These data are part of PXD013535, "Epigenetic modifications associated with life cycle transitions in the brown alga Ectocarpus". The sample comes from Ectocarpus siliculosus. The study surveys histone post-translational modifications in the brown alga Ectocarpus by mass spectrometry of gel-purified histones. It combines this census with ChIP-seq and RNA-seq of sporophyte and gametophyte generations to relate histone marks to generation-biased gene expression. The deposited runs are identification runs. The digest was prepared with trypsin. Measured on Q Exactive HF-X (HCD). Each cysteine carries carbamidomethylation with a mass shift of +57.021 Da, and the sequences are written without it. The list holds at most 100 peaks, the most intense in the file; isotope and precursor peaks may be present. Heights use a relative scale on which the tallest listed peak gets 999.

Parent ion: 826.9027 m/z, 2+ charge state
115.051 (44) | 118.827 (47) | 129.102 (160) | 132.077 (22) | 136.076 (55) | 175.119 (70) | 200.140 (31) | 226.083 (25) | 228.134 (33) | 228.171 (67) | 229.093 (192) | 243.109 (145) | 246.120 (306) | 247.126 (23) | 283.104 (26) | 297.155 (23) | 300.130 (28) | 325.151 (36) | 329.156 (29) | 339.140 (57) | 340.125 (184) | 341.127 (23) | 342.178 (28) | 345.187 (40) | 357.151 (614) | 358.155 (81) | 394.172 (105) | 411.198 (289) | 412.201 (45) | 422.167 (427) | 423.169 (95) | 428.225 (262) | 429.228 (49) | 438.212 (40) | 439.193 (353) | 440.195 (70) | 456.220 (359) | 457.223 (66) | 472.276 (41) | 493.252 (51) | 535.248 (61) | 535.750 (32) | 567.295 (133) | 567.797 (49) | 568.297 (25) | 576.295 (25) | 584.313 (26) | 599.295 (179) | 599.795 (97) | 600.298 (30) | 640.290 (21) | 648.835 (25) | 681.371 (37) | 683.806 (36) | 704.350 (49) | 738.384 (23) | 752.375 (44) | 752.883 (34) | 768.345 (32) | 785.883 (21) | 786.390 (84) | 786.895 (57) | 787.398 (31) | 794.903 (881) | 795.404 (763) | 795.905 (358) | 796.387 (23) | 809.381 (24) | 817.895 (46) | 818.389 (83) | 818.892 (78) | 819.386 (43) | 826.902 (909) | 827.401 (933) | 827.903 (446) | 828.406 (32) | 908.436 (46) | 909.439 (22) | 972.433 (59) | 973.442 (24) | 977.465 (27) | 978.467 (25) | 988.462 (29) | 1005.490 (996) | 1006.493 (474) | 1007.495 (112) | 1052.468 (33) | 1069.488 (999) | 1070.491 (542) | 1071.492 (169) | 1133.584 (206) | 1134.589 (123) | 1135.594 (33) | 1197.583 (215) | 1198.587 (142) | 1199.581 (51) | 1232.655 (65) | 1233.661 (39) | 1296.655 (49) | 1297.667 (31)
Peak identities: b2+ (115.05), y1+ (175.12), internal QV-CO (200.14), internal QV (228.13), internal VK (228.17), b3+ (229.09), internal NQ (243.11), internal GNQ (300.13), a4+ (329.16), b4-H2O+ (339.14), b4-NH3+ (340.13), b4-NH3+ iso1 (341.13), internal NQV (342.18), b4+ (357.15), b4+ iso1 (358.16), internal FQM(+15.99) (423.17), a5+ (428.23), a5+ iso1 (429.23), b5-H2O+ (438.21), b5-NH3+ (439.19), b5-NH3+ iso1 (440.20), b5+ (456.22), b5+ iso1 (457.22), y5+ (493.25), y10++ (535.25), y10++ iso1 (535.75), y11-CH4SO++ (567.30), y11-CH4SO++ iso1 (567.80), y11-CH4SO++ iso2 (568.30), b6+ (584.31), y11++ (599.30), y11++ iso1 (599.80), y11++ iso2 (600.30), y6+ (640.29), y12++ (648.84), b7+ (681.37), y13-NH3++ (704.35), b8+ (738.38), y7+ (768.35), precursor-CH4SO++ (794.90), precursor-CH4SO++ iso1 (795.40), precursor-CH4SO++ iso2 (795.91), precursor-H2O++ (817.90), precursor-NH3++ (818.39), precursor-NH3++ iso1 (818.89), precursor++ (826.90), precursor++ iso1 (827.40), precursor++ iso2 (827.90), precursor++ iso3 (828.41), y9-CH4SO+ (908.44), y9-CH4SO+ iso1 (909.44), y9+ (972.43), y9+ iso1 (973.44), y10-CH4SO+ (1005.49), y10-CH4SO+ iso1 (1006.49), y10-CH4SO+ iso2 (1007.50), y10-NH3+ (1052.47), y10+ (1069.49), y10+ iso1 (1070.49), y10+ iso2 (1071.49), y11-CH4SO+ (1133.58), y11-CH4SO+ iso1 (1134.59), y11-CH4SO+ iso2 (1135.59), y11+ (1197.58), y11+ iso1 (1198.59), y11+ iso2 (1199.58), y12-CH4SO+ (1232.66), y12-CH4SO+ iso1 (1233.66), y12+ (1296.66), y12+ iso1 (1297.67)
First choice: GGNQVKPGFQM(+15.99)GGGFR
Confidence: almost certain
Competing matches: nothing close
Mass error: +1.2 ppm; Bond coverage: 11 of 15; Protein: Manganese stabilising protein (PsbO, D8LG03); Protein's organism: Ectocarpus siliculosus